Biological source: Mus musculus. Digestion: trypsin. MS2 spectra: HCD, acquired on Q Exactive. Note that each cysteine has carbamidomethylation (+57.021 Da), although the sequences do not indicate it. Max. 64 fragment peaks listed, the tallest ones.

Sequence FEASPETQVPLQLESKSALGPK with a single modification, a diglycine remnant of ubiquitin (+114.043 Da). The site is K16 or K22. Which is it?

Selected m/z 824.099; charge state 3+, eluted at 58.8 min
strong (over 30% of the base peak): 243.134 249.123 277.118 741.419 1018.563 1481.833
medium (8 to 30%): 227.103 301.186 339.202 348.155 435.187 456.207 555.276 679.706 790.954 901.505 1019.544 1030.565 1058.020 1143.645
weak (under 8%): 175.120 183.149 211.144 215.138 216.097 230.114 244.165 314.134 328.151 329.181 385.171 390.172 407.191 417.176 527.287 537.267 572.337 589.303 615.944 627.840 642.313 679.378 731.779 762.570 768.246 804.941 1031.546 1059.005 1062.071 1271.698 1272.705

The peptide is FEASPETQVPLQLESK(gg)SALGPK, with the modification on K16. K16 fits y2 at 244.165, y3 at 301.186 and y6 at 572.337; the alternative, K22, fails to.

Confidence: secure
Assignments: 244.17 -> y2, 301.19 -> y3, 572.34 -> y6, 901.51 -> y8, 1143.65 -> y10, 1271.70 -> y11, 1481.83 -> y13, 741.42 -> y13(2+), 790.95 -> y14(2+), 1018.56 -> y18(2+), 1062.07 -> y19(2+), 277.12 -> b2, 348.16 -> b3, 435.19 -> b4, 627.84 -> y11-NH3(2+), 417.18 -> b4-H2O, 249.12 -> a2, 407.19 -> a4, 183.15 -> int PL-CO, 211.14 -> int PL, 215.14 -> int LE-CO, 227.10 -> int PE, 230.11 -> int TQ, 243.13 -> int LE, 314.13 -> int SPE, 328.15 -> int PET, 329.18 -> int TQV, 339.20 -> int PLQ, 385.17 -> int EASP, 456.21 -> int PETQ, 555.28 -> int PETQV, 1272.71 -> y11 M+1